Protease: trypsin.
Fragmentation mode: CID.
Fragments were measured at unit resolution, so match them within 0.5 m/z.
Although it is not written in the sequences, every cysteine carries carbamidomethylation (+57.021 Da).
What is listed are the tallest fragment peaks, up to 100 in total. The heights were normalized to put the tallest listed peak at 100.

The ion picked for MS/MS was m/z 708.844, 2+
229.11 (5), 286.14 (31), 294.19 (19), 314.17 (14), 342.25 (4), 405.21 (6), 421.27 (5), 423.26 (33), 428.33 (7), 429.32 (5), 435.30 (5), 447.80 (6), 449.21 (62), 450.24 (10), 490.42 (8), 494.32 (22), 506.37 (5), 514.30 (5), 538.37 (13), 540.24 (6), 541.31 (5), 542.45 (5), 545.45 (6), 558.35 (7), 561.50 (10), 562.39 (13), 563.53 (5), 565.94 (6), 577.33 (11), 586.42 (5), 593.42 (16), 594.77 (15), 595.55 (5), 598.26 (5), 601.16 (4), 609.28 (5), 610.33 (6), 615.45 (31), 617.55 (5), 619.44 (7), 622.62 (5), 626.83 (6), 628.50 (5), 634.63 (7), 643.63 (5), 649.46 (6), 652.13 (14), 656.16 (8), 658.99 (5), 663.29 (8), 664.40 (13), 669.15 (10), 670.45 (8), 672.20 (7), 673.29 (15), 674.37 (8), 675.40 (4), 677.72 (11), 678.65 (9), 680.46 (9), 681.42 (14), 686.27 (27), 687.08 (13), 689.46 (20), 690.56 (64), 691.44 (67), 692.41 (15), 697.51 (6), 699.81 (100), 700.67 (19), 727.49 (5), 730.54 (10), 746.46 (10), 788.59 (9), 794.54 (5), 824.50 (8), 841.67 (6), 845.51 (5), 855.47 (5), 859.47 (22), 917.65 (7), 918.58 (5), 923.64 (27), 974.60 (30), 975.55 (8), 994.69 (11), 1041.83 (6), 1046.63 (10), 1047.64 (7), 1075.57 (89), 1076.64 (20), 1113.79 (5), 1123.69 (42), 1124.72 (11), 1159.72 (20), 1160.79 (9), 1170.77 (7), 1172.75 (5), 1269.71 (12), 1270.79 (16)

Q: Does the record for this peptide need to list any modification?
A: No modification to report.

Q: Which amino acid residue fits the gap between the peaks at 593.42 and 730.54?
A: For a gap of 137.12, the match is histidine (H), with residue mass 137.06.

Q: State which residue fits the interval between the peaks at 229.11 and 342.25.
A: Between the peaks lies a gap of 113.14, matching leucine or isoleucine (L/I), for which the residue mass is 113.08.

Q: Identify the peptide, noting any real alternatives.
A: GGNITDEHVAEFK
Estimated probability: 99%

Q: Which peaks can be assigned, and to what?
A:
  699.81 prec-H2O 2+
  1075.57 y9
  1123.69 b11
  423.26 y3
  974.60 y8
  923.64 b9
  494.32 y4
  859.47 y7
  1076.64 y9 M+1
  294.19 y2
  593.42 y5
  594.77 y10 2+
  652.13 y11 2+
  314.17 a4
  538.37 y9 2+
  562.39 b11 2+
  1124.72 b11 M+1
  730.54 y6
  680.46 y12 2+
  975.55 y8 M+1
  824.50 b8
  558.35 b6
  405.21 y3-H2O
  540.24 b6-H2O
  229.11 b3
  342.25 b4